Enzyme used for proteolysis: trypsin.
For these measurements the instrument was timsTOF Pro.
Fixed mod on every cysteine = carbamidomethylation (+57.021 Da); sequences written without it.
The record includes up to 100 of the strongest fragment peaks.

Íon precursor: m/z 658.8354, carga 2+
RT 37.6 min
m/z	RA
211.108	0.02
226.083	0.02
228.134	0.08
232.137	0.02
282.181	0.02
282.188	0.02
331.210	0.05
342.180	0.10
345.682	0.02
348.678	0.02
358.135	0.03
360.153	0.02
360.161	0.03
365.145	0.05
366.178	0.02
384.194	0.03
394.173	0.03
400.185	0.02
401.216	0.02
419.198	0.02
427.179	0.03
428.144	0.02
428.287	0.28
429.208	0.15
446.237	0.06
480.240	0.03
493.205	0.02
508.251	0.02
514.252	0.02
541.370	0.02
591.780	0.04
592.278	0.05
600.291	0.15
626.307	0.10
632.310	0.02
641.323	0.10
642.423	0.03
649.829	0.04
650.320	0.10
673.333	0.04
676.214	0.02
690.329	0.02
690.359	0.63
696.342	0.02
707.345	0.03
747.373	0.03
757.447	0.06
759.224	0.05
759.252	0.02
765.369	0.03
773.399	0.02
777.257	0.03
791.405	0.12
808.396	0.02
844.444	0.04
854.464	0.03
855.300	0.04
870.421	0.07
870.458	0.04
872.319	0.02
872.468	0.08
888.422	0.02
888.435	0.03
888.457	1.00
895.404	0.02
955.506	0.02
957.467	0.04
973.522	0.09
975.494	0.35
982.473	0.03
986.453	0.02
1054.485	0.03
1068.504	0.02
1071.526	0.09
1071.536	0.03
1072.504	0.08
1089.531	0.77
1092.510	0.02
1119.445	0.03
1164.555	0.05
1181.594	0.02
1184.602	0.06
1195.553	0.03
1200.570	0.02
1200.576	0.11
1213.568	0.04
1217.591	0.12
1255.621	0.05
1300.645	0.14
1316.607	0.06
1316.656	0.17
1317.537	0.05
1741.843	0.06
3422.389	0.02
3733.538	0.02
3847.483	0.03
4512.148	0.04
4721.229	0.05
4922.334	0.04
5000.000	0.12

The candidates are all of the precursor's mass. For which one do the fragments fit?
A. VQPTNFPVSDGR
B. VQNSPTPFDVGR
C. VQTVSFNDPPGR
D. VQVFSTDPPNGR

Result: B, VQNSPTPFDVGR. Matched b and y ions by option: 4 for A, 14 for B, 4 for C and 4 for D.

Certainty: 99%
Assignments: b2-NH3 211.108, b2 228.134, y2 232.137, y3 331.210, b3 342.180, y6 2+ 345.682, internal PFD 360.153, internal NSPT 400.185, a4 401.216, b4 429.208, y4 446.237, b5-H2O 508.251, y11-H2O 2+ 600.291, parent-H2O 2+ 649.829, parent-NH3 2+ 650.320, y6-NH3 673.333, y6 690.359, b7-NH3 707.345, y7-H2O 773.399, y7 791.405, y8-H2O 870.458, y8 888.457, y9-H2O 957.467, y9 975.494, b9 986.453, b10-NH3 1068.504, y10-H2O 1071.526, y10-NH3 1072.504, y10 1089.531, y11-NH3 1200.570, y11 1217.591, parent 1316.656
Further peaks fit a co-eluting peptide: NDDTDDTIPLAK (2+), giving y4 428.287, y5 541.370, y6 642.423, y7 757.447, b7 777.257, y8 872.468, y9 973.522